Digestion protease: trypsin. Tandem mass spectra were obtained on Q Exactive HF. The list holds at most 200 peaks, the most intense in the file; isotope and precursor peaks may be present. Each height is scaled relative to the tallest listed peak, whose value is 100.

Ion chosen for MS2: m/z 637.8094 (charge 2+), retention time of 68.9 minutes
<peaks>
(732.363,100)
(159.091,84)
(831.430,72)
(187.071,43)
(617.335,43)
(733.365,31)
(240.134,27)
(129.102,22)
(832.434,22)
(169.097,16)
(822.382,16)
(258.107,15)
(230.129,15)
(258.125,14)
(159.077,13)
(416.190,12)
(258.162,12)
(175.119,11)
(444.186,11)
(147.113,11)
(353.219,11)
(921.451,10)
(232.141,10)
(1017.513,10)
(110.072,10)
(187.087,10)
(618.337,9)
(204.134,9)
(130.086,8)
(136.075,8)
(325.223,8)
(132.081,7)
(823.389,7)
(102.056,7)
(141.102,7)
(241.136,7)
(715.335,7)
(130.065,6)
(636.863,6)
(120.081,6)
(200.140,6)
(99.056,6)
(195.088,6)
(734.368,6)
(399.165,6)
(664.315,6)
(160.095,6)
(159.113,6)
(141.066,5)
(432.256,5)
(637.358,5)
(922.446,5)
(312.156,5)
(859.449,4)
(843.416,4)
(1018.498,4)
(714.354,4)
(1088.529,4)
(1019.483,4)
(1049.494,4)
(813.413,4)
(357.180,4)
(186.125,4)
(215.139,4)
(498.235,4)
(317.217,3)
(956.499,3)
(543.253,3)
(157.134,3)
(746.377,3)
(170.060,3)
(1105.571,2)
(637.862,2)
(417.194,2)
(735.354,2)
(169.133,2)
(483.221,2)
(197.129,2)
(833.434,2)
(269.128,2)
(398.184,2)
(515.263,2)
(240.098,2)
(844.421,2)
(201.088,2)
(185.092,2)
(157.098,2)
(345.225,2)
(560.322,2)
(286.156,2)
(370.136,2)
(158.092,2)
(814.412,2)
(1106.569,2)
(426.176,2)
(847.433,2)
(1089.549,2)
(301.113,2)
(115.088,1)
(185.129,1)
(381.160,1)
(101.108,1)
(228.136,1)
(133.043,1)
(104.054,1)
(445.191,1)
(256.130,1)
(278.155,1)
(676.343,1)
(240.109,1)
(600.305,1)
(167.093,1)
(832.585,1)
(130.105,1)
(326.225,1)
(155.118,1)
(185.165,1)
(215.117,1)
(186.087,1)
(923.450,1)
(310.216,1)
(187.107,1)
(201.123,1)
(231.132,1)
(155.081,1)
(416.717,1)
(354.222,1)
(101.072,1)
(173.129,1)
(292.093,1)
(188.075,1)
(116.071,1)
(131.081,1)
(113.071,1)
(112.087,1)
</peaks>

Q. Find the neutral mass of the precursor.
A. First m/z − 1.00728, then × 2: 1273.604 Da.

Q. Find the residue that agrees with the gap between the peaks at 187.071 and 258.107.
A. They sit 71.036 apart, and that matches alanine (A) (residue mass 71.037).

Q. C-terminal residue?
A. R (arginine).

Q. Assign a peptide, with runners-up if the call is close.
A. GEAWVNGESIGR - 99%

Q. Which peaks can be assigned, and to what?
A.
102.056	imm(E)
112.087	imm(R-NH3)
158.092	y1-NH3
159.077	a2
159.091	imm(W)
160.095	imm(W) 13C
173.129	internal-SI-CO
175.119	y1
187.071	b2
188.075	b2 13C
201.088	internal-EA
201.123	internal-SI
215.117	y2-NH3
230.129	internal-AW-CO
231.132	internal-AW-CO 13C
232.141	y2
240.098	b3-H2O
258.107	b3
258.125	internal-AW
258.162	internal-WV-CO
286.156	internal-WV
301.113	internal-NGE
345.225	y3
416.190	a4
417.194	a4 13C
426.176	b4-H2O
432.256	y4
444.186	b4
445.191	b4 13C
515.263	a5
543.253	b5
600.305	y6-H2O
714.354	y7-H2O
715.335	y7-NH3
732.363	y7
733.365	y7 13C
734.368	y7 13C2
813.413	y8-H2O
814.412	y8-H2O 13C
831.430	y8
832.434	y8 13C
833.434	y8 13C2
1017.513	y9

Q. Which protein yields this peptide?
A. Beta-galactosidase (LOC100818637, I1KBP5), residues 639 to 650.

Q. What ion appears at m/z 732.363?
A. The ion y7 gives the peak at m/z 732.363; it corresponds to the last 7 residues (NGESIGR), charge 1+.

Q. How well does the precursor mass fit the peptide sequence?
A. The calculated m/z is 637.8098, so the error is -0.7 ppm.

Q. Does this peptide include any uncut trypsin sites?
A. Missed cleavages: none.